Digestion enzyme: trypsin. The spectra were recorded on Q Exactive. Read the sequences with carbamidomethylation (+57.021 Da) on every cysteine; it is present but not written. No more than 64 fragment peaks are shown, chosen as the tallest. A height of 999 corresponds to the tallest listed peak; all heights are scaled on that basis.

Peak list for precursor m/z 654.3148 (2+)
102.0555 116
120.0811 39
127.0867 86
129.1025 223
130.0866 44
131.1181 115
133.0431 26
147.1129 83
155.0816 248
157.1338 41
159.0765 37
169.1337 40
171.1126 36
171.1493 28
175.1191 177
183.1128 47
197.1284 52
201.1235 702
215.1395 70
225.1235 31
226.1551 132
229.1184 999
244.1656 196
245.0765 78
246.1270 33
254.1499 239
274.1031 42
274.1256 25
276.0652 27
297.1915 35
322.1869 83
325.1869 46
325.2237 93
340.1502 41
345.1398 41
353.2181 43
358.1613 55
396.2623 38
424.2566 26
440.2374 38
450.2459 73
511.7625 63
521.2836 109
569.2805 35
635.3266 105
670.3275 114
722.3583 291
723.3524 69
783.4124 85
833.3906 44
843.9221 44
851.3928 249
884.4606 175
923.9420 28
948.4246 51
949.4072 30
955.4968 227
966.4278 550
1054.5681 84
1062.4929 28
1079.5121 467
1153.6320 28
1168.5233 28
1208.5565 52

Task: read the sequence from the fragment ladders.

Precursor m/z 654.3148 at 2+ works out to 1306.615 Da neutral mass.

y series, read from the C-terminus, starting from water plus a proton (19.018):
y1 175.1191: +156.1013 = R
y2 322.1869: +147.0678 = F
y3 450.2459: +128.0590 = Q
y4 521.2836: +71.0377 = A
y5 635.3266: +114.0430 = N
y6 722.3583: +87.0317 = S
y7 851.3928: +129.0345 = E
y8 966.4278: +115.0350 = D
y9 1079.5121: +113.0843 = L/I
y10 1208.5565: +129.0444 = E
Subtracting the last y ion from MH+: 99.07 = V

Spectrum assigned to VEIDESNAQFR (calc. 1306.615 Da). Telling L from I takes more than these masses.

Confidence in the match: 99%
Identified fragments: {"102.0555": "imm(E)", "120.0811": "imm(F)", "175.1191": "y1+", "201.1235": "a2+", "229.1184": "b2+", "245.0765": "int. DE", "322.1869": "y2+", "340.1502": "int. EID-H2O", "358.1613": "int. EID", "450.2459": "y3+", "521.2836": "y4+", "635.3266": "y5+", "722.3583": "y6+", "833.3906": "y7-H2O+", "851.3928": "y7+", "948.4246": "y8-H2O+", "949.4072": "y8-NH3+", "966.4278": "y8+", "1062.4929": "y9-NH3+", "1079.5121": "y9+", "1208.5565": "y10+"}
Probably co-isolated: GPVVATLTEAGHR [z=2] - b2+ 155.0816, b3+ 254.1499, b4+ 353.2181, b5+ 424.2566, y4+ 440.2374, y5+ 569.2805, y6+ 670.3275, y7+ 783.4124, y8+ 884.4606, y9+ 955.4968, y10+ 1054.5681, y11+ 1153.6320